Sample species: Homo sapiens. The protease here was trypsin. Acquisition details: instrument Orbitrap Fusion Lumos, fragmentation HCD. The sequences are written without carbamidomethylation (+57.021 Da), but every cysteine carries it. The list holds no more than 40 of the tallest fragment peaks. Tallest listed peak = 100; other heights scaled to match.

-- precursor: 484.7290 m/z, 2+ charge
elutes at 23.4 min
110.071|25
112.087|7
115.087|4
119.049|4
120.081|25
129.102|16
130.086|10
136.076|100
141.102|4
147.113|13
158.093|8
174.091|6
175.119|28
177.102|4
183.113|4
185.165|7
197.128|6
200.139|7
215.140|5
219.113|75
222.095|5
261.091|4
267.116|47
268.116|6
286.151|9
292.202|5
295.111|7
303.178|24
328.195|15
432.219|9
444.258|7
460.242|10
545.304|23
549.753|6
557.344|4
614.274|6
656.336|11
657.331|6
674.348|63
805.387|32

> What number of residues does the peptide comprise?
Peptide length = 7 residues.

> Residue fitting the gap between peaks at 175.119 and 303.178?
Between the peaks lies a gap of 128.059, matching glutamine (Q), for which the residue mass is 128.059.

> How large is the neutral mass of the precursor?
The m/z less the proton mass (1.00728), all multiplied by 2, is 967.443 Da.

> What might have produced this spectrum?
YMELEQR
Estimated confidence: very strong

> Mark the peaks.
mz,ion
136.076,Y immonium
674.348,y5
267.116,a2
805.387,y6
175.119,y1
303.178,y2
545.304,y4
656.336,y5-H2O
432.219,y3
286.151,y2-NH3
158.093,y1-NH3
295.111,b2
112.087,R-NH3 immonium
261.091,int(ME)

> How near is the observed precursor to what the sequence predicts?
From the calculated m/z, 484.7289, an error of +0.1 ppm follows.